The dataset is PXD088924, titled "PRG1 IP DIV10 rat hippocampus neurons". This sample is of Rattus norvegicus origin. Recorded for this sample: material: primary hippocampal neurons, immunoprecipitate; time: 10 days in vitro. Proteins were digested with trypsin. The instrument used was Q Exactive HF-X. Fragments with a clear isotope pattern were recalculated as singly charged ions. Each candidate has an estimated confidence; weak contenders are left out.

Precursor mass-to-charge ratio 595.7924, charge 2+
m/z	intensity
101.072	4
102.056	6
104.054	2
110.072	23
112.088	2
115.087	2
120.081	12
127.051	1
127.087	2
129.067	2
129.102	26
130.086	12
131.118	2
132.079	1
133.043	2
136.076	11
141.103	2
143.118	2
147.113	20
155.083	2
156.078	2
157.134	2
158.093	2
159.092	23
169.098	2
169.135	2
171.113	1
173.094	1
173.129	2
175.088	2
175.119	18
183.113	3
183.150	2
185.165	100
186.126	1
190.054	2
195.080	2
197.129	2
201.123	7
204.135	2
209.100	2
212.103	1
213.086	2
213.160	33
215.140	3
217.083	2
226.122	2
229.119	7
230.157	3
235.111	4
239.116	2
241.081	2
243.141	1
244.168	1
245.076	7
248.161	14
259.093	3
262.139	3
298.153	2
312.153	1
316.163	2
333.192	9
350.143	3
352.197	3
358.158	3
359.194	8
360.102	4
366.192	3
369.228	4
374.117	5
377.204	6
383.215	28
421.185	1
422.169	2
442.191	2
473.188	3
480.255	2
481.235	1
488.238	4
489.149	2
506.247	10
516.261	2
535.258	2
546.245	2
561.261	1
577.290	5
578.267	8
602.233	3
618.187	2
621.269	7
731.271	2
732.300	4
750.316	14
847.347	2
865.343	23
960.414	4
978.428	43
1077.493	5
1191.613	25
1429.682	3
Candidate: LVLDEDEETK, 99%
Mods: none | Theoretical neutral mass: 1189.5714 Da | Precursor error: -1.0 ppm | Matched intensity: 57% | Bond coverage: 9 of 9 | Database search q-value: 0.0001 | Species: Rattus norvegicus | Precursor neutral mass: 1189.570 Da | Residues whose order the peaks leave open: none
Annotated peaks: 185.165: a2, 978.428: y8, 213.160: b2, 129.102: y1-H2O, 865.343: y7, 147.113: y1, 248.161: y2, 750.316: y6, 130.086: y1-NH3, 506.247: y4, 359.194: y3-H2O, 245.076: int. DE, 229.119: int. LD, 621.269: y5, 201.123: int. LD-CO, 102.056: E immonium, 377.204: y3, 374.117: int. EDE, 1077.493: y9, 488.238: y4-H2O, 732.300: y6-H2O, 360.102: int. DED, 960.414: y8-H2O, 473.188: int. LDED, 358.158: int. LDE, 259.093: int. EE, 489.149: int. DEDE, 241.081: int. EE-H2O, 217.083: int. DE-CO